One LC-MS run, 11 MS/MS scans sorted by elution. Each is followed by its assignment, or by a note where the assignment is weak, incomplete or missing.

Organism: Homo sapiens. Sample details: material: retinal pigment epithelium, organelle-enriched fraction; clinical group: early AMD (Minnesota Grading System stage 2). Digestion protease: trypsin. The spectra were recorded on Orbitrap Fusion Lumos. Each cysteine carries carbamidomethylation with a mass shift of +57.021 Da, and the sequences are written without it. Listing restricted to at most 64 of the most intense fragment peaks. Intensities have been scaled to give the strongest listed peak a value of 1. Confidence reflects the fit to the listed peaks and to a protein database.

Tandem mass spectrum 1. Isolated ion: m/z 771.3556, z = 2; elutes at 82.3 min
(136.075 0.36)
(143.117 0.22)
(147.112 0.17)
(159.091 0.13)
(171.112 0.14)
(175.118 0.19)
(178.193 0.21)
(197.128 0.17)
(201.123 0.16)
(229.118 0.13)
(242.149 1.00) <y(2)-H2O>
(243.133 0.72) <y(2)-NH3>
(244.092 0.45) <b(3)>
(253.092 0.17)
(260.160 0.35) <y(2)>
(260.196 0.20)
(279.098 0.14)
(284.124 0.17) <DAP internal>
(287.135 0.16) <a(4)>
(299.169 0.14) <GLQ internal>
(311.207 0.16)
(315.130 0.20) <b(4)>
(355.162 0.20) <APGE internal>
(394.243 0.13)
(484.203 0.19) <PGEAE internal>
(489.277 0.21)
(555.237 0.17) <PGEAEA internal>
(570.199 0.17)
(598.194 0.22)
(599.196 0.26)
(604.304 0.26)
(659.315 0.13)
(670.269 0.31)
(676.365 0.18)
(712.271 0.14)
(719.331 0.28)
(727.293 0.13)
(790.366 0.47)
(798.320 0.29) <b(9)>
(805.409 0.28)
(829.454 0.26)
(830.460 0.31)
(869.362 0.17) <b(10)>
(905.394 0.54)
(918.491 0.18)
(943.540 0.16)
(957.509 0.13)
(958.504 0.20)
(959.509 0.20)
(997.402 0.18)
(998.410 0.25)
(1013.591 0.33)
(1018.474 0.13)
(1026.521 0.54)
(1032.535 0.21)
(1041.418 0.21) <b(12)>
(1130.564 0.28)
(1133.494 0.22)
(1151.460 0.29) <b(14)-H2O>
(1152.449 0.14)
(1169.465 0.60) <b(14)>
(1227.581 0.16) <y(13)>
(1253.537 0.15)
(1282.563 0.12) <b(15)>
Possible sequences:
1. AGDAPGEAEADGAGLQL	0.90
Residues whose order the peaks leave open: A1-D3, P5-E9, D11-G12, A13-G14, Q16-L17

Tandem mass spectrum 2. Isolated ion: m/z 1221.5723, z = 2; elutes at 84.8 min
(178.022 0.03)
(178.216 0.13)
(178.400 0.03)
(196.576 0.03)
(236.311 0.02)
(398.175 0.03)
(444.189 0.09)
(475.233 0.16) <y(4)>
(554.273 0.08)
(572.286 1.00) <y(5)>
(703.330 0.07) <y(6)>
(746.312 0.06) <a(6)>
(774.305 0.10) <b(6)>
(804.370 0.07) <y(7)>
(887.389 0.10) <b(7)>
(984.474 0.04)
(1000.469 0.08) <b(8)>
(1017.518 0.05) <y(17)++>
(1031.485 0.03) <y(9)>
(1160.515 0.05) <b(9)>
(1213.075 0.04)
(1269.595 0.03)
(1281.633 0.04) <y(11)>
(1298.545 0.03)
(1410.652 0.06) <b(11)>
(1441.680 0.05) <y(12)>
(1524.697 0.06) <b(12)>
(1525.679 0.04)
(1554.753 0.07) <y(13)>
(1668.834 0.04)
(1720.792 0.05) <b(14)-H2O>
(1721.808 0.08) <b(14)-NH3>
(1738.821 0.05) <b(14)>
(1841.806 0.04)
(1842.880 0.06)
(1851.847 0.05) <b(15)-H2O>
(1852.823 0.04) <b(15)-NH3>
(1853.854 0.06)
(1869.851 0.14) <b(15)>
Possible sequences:
1. YEDTQHILCHLNITMPPCAK picked at isotope +1	0.99
Residues whose order the peaks leave open: Y1-D3, T4-H6, H10-L11, P17-K20

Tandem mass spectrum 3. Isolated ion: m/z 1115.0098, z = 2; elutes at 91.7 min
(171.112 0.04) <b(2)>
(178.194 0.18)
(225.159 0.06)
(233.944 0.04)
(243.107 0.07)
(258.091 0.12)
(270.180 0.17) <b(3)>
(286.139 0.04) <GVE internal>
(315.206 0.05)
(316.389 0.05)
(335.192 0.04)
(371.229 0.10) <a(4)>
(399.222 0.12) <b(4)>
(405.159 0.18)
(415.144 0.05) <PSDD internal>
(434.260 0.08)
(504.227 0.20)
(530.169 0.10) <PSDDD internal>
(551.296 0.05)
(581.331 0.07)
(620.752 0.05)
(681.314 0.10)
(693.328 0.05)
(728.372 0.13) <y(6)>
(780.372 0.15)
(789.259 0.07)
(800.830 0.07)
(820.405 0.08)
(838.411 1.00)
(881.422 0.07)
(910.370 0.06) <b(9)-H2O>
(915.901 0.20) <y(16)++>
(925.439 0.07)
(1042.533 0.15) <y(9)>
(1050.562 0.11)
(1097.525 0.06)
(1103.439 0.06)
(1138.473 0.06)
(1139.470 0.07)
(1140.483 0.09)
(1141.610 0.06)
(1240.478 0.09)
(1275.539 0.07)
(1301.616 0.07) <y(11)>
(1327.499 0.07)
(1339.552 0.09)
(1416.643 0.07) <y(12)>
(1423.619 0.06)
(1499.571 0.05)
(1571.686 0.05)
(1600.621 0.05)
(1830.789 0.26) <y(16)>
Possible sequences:
1. LGVEPSDDDCVSVQHVCTIV	0.90
Residues whose order the peaks leave open: L1-G2, P5-D8, C10-V11, S12-Q14, H15-V20

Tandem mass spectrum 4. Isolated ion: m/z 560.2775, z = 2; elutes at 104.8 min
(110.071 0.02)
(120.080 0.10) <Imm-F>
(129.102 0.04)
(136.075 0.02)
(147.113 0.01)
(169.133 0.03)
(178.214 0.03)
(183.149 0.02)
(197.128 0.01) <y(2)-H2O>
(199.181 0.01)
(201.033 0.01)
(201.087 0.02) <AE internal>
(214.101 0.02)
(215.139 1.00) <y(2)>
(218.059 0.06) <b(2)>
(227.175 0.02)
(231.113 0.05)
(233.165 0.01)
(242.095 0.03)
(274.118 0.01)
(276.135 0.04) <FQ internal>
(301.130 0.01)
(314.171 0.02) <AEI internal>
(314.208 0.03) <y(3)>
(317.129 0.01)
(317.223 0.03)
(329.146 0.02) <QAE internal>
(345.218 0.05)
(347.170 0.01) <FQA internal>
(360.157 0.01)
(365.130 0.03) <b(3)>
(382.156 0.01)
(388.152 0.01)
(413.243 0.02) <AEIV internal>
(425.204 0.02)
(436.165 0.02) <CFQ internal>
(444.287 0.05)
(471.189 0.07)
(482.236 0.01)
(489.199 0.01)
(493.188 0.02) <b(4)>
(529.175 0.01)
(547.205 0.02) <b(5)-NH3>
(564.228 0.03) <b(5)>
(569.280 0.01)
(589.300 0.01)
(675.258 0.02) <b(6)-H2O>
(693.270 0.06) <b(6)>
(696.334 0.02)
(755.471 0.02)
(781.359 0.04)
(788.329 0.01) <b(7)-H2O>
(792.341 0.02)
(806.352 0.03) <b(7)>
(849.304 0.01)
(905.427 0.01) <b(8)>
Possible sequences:
1. GCFQAEIVPV	0.99
Residues whose order the peaks leave open: G1-C2, P9-V10

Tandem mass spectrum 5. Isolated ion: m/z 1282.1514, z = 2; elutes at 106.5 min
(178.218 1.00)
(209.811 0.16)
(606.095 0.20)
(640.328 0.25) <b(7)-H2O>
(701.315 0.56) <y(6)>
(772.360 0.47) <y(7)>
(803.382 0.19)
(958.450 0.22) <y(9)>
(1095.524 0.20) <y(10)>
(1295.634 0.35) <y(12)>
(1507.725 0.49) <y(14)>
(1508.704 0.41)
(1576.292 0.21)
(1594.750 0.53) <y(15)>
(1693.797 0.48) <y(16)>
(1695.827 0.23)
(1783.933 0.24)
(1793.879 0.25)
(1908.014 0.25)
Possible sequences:
1. SLAEGLSLVVSPDSIHSVAPENEGR	0.90
Residues whose order the peaks leave open: S1-V9, P12-D13, S14-I15, S17-V18, P20-R25

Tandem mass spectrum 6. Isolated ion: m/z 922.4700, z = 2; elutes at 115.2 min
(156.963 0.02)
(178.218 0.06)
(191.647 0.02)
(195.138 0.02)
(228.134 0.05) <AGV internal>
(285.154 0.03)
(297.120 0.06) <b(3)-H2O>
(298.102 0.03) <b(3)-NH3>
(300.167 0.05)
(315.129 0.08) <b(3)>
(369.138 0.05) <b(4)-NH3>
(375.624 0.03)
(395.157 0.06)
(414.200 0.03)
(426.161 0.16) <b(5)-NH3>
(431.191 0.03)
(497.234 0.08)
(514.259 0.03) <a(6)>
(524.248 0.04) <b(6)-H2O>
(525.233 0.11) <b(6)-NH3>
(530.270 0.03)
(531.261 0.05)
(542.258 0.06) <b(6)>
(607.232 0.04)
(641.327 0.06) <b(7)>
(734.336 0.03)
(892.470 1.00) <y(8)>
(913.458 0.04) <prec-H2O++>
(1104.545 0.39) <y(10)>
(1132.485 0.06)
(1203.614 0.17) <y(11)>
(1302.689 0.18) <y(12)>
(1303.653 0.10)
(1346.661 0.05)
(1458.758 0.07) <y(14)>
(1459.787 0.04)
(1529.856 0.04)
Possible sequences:
1. QGEAGVVVPDPGYLMGVR	0.90
Residues whose order the peaks leave open: Q1-E3, G5-V6, P9-D10, P11-R18

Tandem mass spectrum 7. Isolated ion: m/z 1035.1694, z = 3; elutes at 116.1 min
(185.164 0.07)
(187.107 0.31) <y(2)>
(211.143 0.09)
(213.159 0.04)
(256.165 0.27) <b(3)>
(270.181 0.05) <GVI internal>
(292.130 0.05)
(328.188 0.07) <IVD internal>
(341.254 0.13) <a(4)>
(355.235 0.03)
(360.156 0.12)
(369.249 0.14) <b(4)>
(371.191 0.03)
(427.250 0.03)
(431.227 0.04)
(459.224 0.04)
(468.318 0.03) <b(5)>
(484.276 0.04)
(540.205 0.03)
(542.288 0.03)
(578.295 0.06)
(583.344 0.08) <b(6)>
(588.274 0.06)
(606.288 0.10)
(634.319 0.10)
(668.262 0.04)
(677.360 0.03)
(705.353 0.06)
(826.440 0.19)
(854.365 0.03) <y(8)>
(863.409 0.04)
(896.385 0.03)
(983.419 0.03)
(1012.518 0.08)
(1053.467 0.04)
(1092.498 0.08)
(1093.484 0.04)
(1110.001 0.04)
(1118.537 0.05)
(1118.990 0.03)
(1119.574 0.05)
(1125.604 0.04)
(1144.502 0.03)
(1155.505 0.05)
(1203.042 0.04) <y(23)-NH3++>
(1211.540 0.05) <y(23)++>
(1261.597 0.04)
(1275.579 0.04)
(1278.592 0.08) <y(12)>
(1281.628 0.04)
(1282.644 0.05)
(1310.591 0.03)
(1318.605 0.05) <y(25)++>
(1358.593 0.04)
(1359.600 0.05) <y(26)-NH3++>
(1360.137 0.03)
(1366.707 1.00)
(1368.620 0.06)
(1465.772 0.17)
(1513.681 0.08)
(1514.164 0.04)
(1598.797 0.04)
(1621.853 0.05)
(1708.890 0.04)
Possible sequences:
1. VGVIVDVLSDTASNHNGFPVVEHADDTQPA	0.90
Residues whose order the peaks leave open: V1-V3, L8-F18, P19-E22, H23-Q28, P29-A30

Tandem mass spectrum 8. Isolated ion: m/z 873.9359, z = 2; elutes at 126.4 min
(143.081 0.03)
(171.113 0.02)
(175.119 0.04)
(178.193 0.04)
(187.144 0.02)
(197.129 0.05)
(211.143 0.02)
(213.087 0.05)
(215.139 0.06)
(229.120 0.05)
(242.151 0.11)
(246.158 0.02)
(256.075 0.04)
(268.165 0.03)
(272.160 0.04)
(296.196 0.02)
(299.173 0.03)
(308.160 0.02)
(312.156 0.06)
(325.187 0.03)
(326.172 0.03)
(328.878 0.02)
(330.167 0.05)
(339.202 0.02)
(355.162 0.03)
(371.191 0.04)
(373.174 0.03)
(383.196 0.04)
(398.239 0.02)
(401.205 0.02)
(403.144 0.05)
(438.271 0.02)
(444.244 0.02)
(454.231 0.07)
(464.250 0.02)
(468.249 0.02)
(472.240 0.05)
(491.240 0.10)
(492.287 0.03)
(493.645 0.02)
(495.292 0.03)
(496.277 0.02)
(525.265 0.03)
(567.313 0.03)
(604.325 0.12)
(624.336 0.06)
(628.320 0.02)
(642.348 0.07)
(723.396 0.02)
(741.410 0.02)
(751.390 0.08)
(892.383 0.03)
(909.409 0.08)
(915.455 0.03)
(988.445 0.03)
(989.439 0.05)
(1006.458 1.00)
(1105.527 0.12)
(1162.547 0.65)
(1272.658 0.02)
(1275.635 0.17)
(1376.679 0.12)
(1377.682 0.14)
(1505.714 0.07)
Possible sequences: unassigned

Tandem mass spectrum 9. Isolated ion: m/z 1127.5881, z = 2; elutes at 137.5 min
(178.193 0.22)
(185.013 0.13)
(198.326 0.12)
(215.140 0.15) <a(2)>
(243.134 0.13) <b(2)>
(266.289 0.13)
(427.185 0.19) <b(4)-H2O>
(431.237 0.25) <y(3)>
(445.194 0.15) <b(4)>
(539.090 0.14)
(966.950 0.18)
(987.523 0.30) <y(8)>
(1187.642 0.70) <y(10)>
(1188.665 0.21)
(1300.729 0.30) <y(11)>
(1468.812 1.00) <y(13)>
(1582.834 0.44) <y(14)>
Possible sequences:
1. ELSDVQNPAISITENVLHFK	0.90
Residues whose order the peaks leave open: E1-L2, S3-D4, V5-Q6, P8-A9, S11-I12, T13-L17, H18-K20

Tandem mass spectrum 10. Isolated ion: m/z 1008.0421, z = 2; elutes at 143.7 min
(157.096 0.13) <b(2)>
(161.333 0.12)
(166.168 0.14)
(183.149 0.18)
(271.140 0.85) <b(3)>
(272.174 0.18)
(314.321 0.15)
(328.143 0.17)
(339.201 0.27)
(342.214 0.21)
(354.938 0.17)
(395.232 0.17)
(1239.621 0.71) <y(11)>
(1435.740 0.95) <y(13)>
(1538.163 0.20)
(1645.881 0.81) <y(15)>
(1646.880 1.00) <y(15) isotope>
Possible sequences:
1. GVNVPIPVPLPMFSFTGSR	0.90
Residues whose order the peaks leave open: G1-V2, P5-I6, P7-V8, P9-R19

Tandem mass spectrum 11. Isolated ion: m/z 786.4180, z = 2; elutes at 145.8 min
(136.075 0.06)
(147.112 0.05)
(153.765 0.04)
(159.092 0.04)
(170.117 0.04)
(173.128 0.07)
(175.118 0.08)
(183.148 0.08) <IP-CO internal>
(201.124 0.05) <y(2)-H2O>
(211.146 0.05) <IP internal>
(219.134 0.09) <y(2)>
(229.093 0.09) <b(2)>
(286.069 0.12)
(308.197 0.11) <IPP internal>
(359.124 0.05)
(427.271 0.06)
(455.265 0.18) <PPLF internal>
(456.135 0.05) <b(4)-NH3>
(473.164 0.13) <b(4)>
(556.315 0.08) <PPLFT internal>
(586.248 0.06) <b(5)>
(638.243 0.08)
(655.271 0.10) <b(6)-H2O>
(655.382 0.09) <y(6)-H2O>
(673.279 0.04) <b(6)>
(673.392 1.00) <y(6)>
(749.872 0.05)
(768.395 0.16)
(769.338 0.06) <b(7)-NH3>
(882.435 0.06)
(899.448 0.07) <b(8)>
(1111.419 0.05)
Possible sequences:
1. NNEDISIIPPLFTV	0.90
Residues whose order the peaks leave open: E3-D4, P9-F12, T13-V14